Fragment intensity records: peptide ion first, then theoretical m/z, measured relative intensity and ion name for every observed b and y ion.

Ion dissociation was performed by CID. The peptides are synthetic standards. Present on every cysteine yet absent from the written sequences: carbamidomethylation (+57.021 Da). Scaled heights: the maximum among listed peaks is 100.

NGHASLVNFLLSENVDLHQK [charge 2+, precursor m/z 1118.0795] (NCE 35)
> 380.168 : 12.3 = b4
> 412.230 : 9.3 = y3
> 467.200 : 7.3 = b5
> 525.314 : 29.0 = y4
> 527.277 : 8.6 = b10^2
> 580.284 : 16.6 = b6
> 591.809 : 4.3 = y10^2
> 627.336 : 33.5 = b12^2
> 640.341 : 20.2 = y5
> 679.352 : 30.2 = b7
> 739.410 : 8.3 = y6
> 793.395 : 11.1 = b8
> 828.441 : 2.7 = y14^2
> 853.453 : 30.3 = y7
> 912.468 : 6.8 = b17^2
> 928.499 : 7.5 = y16^2
> 940.464 : 33.6 = b9
> 964.018 : 17.5 = y17^2
> 980.997 : 24.3 = b18^2
> 982.495 : 41.4 = y8
> 1032.547 : 81.3 = y18^2
> 1045.027 : 31.6 = b19^2
> 1053.548 : 100.0 = b10
> 1061.058 : 24.4 = y19^2
> 1069.527 : 83.8 = y9
> 1166.632 : 48.2 = b11
> 1182.611 : 58.0 = y10
> 1253.664 : 13.1 = b12
> 1295.695 : 55.4 = y11
> 1382.706 : 11.9 = b13
> 1442.764 : 26.9 = y12
> 1496.749 : 9.3 = b14
> 1556.807 : 93.1 = y13
> 1595.818 : 15.3 = b15
> 1655.875 : 47.0 = y14
> 1710.845 : 36.1 = b16
> 1768.959 : 12.7 = y15
> 1823.929 : 28.8 = b17
> 1855.991 : 31.2 = y16
> 1927.028 : 19.8 = y17
> 1960.988 : 19.1 = b18

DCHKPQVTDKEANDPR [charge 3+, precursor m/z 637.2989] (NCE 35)
> 194.103 : 0.1 = y3^2
> 251.124 : 0.1 = y4^2
> 272.172 : 27.1 = y2
> 276.065 : 0.1 = b2
> 351.164 : 0.1 = y6^2
> 387.199 : 0.1 = y3
> 413.124 : 0.6 = b3
> 415.212 : 0.2 = y7^2
> 433.203 : 0.1 = b7^2
> 472.725 : 0.2 = y8^2
> 483.727 : 0.2 = b8^2
> 501.242 : 0.2 = y4
> 523.249 : 0.2 = y9^2
> 541.219 : 2.1 = b4
> 541.240 : 2.1 = b9^2
> 572.279 : 0.6 = y5
> 572.783 : 0.6 = y10^2
> 605.288 : 2.2 = b10^2
> 669.809 : 0.4 = b11^2
> 685.339 : 1.8 = y12^2
> 701.321 : 0.4 = y6
> 705.328 : 0.6 = b12^2
> 749.386 : 0.6 = y13^2
> 762.349 : 4.4 = b13^2
> 766.330 : 0.1 = b6
> 817.916 : 0.5 = y14^2
> 819.862 : 100.0 = b14^2
> 829.416 : 0.3 = y7
> 865.398 : 0.4 = b7
> 868.389 : 0.2 = b15^2
> 944.443 : 0.1 = y8
> 966.446 : 0.3 = b8
> 1045.491 : 0.1 = y9
> 1081.473 : 0.9 = b9
> 1209.568 : 0.1 = b10
> 1369.671 : 0.1 = y12

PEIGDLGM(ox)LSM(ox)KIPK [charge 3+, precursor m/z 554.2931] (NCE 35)
> 179.128 : 0.1 = y3^2
> 227.103 : 24.1 = b2
> 243.176 : 0.5 = y4^2
> 244.166 : 20.4 = y2
> 340.187 : 6.6 = b3
> 357.250 : 3.3 = y3
> 360.210 : 1.5 = y6^2
> 397.208 : 1.2 = b4
> 416.752 : 2.1 = y7^2
> 485.345 : 1.0 = y4
> 490.269 : 1.8 = y8^2
> 512.235 : 23.5 = b5
> 518.780 : 5.5 = y9^2
> 575.322 : 24.3 = y10^2
> 625.319 : 2.6 = b6
> 632.380 : 4.0 = y5
> 632.836 : 4.0 = y11^2
> 652.815 : 4.0 = b12^2
> 661.346 : 30.9 = y12^2
> 682.341 : 5.0 = b7
> 709.357 : 9.1 = b13^2
> 717.888 : 100.0 = y13^2
> 719.412 : 25.4 = y6
> 757.883 : 1.3 = b14^2
> 782.410 : 27.1 = y14^2
> 829.376 : 4.7 = b8
> 832.496 : 3.5 = y7
> 942.460 : 2.2 = b9
> 979.531 : 0.3 = y8
> 1029.492 : 1.1 = b10
> 1036.553 : 0.2 = y9
> 1149.637 : 0.1 = y10
> 1176.527 : 2.1 = b11
> 1264.664 : 0.1 = y11
> 1304.622 : 0.9 = b12
> 1321.685 : 0.7 = y12

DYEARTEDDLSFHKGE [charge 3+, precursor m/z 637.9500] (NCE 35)
> 205.082 : 3.0 = y2
> 235.622 : 4.4 = y4^2
> 279.098 : 10.0 = b2
> 309.156 : 7.3 = y5^2
> 318.143 : 0.3 = b5^2
> 333.177 : 16.0 = y3
> 352.672 : 18.2 = y6^2
> 408.140 : 6.3 = b3
> 409.214 : 44.7 = y7^2
> 433.188 : 2.0 = b7^2
> 466.727 : 25.6 = y8^2
> 470.236 : 25.3 = y4
> 479.177 : 2.5 = b4
> 490.701 : 3.8 = b8^2
> 524.241 : 11.7 = y9^2
> 548.215 : 11.2 = b9^2
> 604.757 : 14.3 = b10^2
> 617.304 : 42.8 = y5
> 648.273 : 3.1 = b11^2
> 704.336 : 59.5 = y6
> 717.336 : 11.9 = y12^2
> 736.326 : 5.1 = b6
> 752.855 : 50.8 = y13^2
> 790.337 : 16.0 = b13^2
> 817.376 : 100.0 = y14^2
> 817.420 : 100.0 = y7
> 854.384 : 23.2 = b14^2
> 865.369 : 10.6 = b7
> 882.895 : 57.6 = b15^2
> 932.447 : 7.7 = y8
> 980.396 : 25.3 = b8
> 1047.474 : 3.7 = y9
> 1095.422 : 42.9 = b9
> 1176.517 : 0.2 = y10
> 1208.507 : 8.5 = b10
> 1277.564 : 3.3 = y11
> 1295.539 : 3.7 = b11
> 1442.607 : 3.0 = b12
> 1579.666 : 0.1 = b13

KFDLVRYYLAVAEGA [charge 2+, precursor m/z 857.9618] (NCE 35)
> 276.119 : 0.5 = y3
> 276.171 : 0.5 = b2
> 347.156 : 1.2 = y4
> 391.198 : 2.3 = b3
> 446.225 : 0.2 = y5
> 461.761 : 0.2 = b7^2
> 504.282 : 0.7 = b4
> 517.262 : 2.5 = y6
> 543.293 : 1.4 = b8^2
> 599.835 : 3.8 = b9^2
> 603.350 : 1.8 = b5
> 606.325 : 1.1 = y11^2
> 630.346 : 3.0 = y7
> 635.353 : 5.9 = b10^2
> 662.867 : 0.4 = y12^2
> 684.887 : 15.3 = b11^2
> 720.380 : 2.5 = y13^2
> 720.406 : 2.5 = b12^2
> 759.451 : 4.1 = b6
> 784.927 : 2.5 = b13^2
> 793.409 : 3.0 = y8
> 813.438 : 100.0 = b14^2
> 922.515 : 3.4 = b7
> 956.472 : 1.0 = y9
> 1085.578 : 10.6 = b8
> 1112.573 : 4.3 = y10
> 1198.662 : 12.2 = b9
> 1211.642 : 2.2 = y11
> 1269.699 : 2.0 = b10
> 1324.726 : 5.3 = y12
> 1368.767 : 10.7 = b11
> 1439.753 : 2.5 = y13
> 1439.805 : 2.5 = b12
> 1568.847 : 0.1 = b13
> 1586.821 : 2.3 = y14

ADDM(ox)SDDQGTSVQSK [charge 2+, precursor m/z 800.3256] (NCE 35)
> 234.145 : 9.7 = y2
> 302.098 : 7.8 = b3
> 362.203 : 50.0 = y3
> 417.719 : 0.2 = y8^2
> 449.134 : 14.2 = b4
> 461.272 : 25.7 = y4
> 475.233 : 0.9 = y9^2
> 532.746 : 0.5 = y10^2
> 536.166 : 7.6 = b5
> 548.304 : 83.0 = y5
> 576.262 : 0.8 = y11^2
> 649.352 : 34.3 = y6
> 649.780 : 34.3 = y12^2
> 651.193 : 22.5 = b6
> 706.373 : 100.0 = y7
> 707.294 : 56.5 = y13^2
> 764.807 : 7.7 = y14^2
> 766.220 : 41.6 = b7
> 834.432 : 41.8 = y8
> 894.278 : 36.5 = b8
> 949.458 : 41.3 = y9
> 951.300 : 9.9 = b9
> 1052.347 : 29.3 = b10
> 1064.485 : 23.6 = y10
> 1139.379 : 10.5 = b11
> 1151.517 : 48.2 = y11
> 1238.448 : 25.1 = b12
> 1298.553 : 2.3 = y12
> 1366.506 : 30.1 = b13
> 1413.580 : 1.0 = y13
> 1453.538 : 8.2 = b14

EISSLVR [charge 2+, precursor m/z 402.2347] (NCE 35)
> 175.119 : 97.0 = y1
> 237.655 : 0.7 = y4^2
> 243.134 : 12.4 = b2
> 274.187 : 100.0 = y2
> 281.171 : 39.3 = y5^2
> 330.166 : 3.0 = b3
> 337.713 : 2.5 = y6^2
> 387.271 : 60.0 = y3
> 417.198 : 0.5 = b4
> 474.303 : 37.2 = y4
> 530.282 : 1.7 = b5
> 561.336 : 63.9 = y5
> 629.350 : 3.6 = b6
> 674.420 : 6.1 = y6

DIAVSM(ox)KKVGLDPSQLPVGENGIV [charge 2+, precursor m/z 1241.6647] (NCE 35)
> 399.224 : 0.6 = b4
> 402.235 : 0.1 = y4
> 486.256 : 0.5 = b5
> 531.277 : 0.1 = y5
> 588.299 : 0.7 = y6
> 633.291 : 0.6 = b6
> 637.345 : 0.2 = b12^2
> 687.367 : 0.2 = y7
> 729.387 : 0.2 = b14^2
> 761.386 : 1.4 = b7
> 784.420 : 18.0 = y8
> 793.416 : 0.8 = b15^2
> 861.475 : 0.2 = y17^2
> 889.481 : 2.4 = b8
> 897.504 : 4.3 = y9
> 898.485 : 3.3 = b17^2
> 925.523 : 2.6 = y18^2
> 948.019 : 0.5 = b18^2
> 976.530 : 1.3 = b19^2
> 988.550 : 3.8 = b9
> 999.040 : 0.6 = y19^2
> 1025.563 : 0.8 = y10
> 1041.051 : 1.1 = b20^2
> 1045.571 : 2.0 = b10
> 1092.091 : 0.5 = y21^2
> 1098.073 : 0.9 = b21^2
> 1112.595 : 0.9 = y11
> 1126.583 : 2.0 = b22^2
> 1127.609 : 2.7 = y22^2
> 1158.655 : 5.1 = b11
> 1183.125 : 0.9 = b23^2
> 1184.151 : 8.4 = y23^2
> 1209.647 : 100.0 = y12
> 1273.682 : 33.1 = b12
> 1324.674 : 1.9 = y13
> 1370.735 : 0.1 = b13
> 1437.758 : 0.5 = y14
> 1457.767 : 0.4 = b14
> 1494.780 : 2.5 = y15
> 1585.825 : 1.6 = b15
> 1593.848 : 0.5 = y16
> 1698.909 : 4.9 = b16
> 1721.943 : 0.9 = y17
> 1795.962 : 0.2 = b17
> 1850.038 : 0.3 = y18
> 1895.031 : 0.6 = b18
> 1952.052 : 0.1 = b19
> 1997.074 : 0.1 = y19

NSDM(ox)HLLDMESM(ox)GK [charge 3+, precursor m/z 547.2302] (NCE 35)
> 176.088 : 0.2 = y3^2
> 202.082 : 6.9 = b2
> 204.134 : 2.7 = y2
> 284.126 : 2.9 = y5^2
> 301.105 : 2.3 = b5^2
> 317.109 : 3.4 = b3
> 349.646 : 7.8 = y6^2
> 351.170 : 4.4 = y3
> 357.647 : 5.1 = b6^2
> 407.159 : 7.4 = y7^2
> 414.189 : 10.1 = b7^2
> 438.202 : 30.3 = y4
> 463.702 : 7.4 = y8^2
> 464.145 : 7.4 = b4
> 471.703 : 14.6 = b8^2
> 520.244 : 36.0 = y9^2
> 537.223 : 6.9 = b9^2
> 567.244 : 28.8 = y5
> 588.773 : 5.8 = y10^2
> 601.744 : 8.6 = b10^2
> 645.260 : 3.2 = b11^2
> 662.291 : 20.3 = y11^2
> 714.288 : 9.3 = b6
> 718.778 : 14.2 = b12^2
> 719.804 : 100.0 = y12^2
> 747.289 : 10.8 = b13^2
> 763.320 : 74.5 = y13^2
> 813.312 : 25.0 = y7
> 827.372 : 4.8 = b7
> 926.396 : 6.9 = y8
> 942.399 : 3.8 = b8
> 1039.480 : 0.8 = y9
> 1073.439 : 0.5 = b9
> 1202.482 : 0.4 = b10

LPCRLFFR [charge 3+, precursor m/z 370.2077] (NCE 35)
> 161.597 : 0.1 = y2^2
> 175.119 : 0.2 = y1
> 211.144 : 1.3 = b2
> 235.132 : 0.1 = y3^2
> 264.142 : 0.3 = b4^2
> 320.684 : 0.9 = b5^2
> 322.187 : 0.9 = y2
> 369.724 : 0.1 = y5^2
> 371.175 : 0.1 = b3
> 394.218 : 0.6 = b6^2
> 449.739 : 12.4 = y6^2
> 467.752 : 0.1 = b7^2
> 469.256 : 0.8 = y3
> 498.266 : 100.0 = y7^2
> 527.276 : 0.1 = b4
> 582.340 : 0.2 = y4
> 640.360 : 0.1 = b5
> 787.428 : 0.1 = b6

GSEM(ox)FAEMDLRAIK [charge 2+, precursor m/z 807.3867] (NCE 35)
> 260.197 : 1.6 = y2
> 274.103 : 2.5 = b3
> 331.234 : 2.8 = y3
> 421.139 : 2.2 = b4
> 487.335 : 8.8 = y4
> 488.268 : 2.9 = y8^2
> 568.207 : 3.3 = b5
> 597.321 : 4.5 = y10^2
> 600.419 : 36.7 = y5
> 639.244 : 7.2 = b6
> 642.273 : 13.4 = b11^2
> 670.839 : 12.1 = y11^2
> 677.792 : 8.0 = b12^2
> 715.446 : 16.2 = y6
> 734.334 : 15.2 = b13^2
> 735.360 : 6.5 = y12^2
> 768.287 : 8.4 = b7
> 778.876 : 100.0 = y13^2
> 846.487 : 18.9 = y7
> 899.327 : 3.5 = b8
> 975.529 : 17.2 = y8
> 1014.354 : 10.9 = b9
> 1046.566 : 22.6 = y9
> 1127.438 : 3.9 = b10
> 1193.635 : 10.8 = y10
> 1283.539 : 6.1 = b11
> 1340.670 : 2.6 = y11
> 1354.577 : 8.2 = b12
> 1467.661 : 15.8 = b13
> 1469.713 : 0.2 = y12
> 1556.745 : 0.1 = y13

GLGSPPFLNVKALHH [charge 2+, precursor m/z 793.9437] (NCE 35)
> 228.134 : 0.2 = b3
> 293.136 : 2.9 = y2
> 315.166 : 3.2 = b4
> 406.220 : 2.6 = y3
> 412.219 : 2.6 = b5
> 466.277 : 0.7 = y8^2
> 477.257 : 8.3 = y4
> 509.272 : 0.7 = b6
> 539.811 : 1.6 = y9^2
> 588.338 : 3.4 = y10^2
> 591.338 : 0.9 = b12^2
> 605.352 : 8.3 = y5
> 636.864 : 100.0 = y11^2
> 656.340 : 3.9 = b7
> 680.380 : 14.2 = y12^2
> 704.420 : 7.2 = y6
> 708.891 : 10.2 = y13^2
> 716.409 : 37.5 = b14^2
> 769.424 : 7.4 = b8
> 818.463 : 8.7 = y7
> 883.467 : 2.7 = b9
> 931.547 : 7.8 = y8
> 982.536 : 3.9 = b10
> 1078.616 : 2.4 = y9
> 1110.631 : 3.8 = b11
> 1175.668 : 14.1 = y10
> 1181.668 : 2.8 = b12
> 1272.721 : 19.1 = y11
> 1294.752 : 12.1 = b13
> 1359.753 : 0.9 = y12
> 1416.775 : 0.6 = y13
> 1431.811 : 17.2 = b14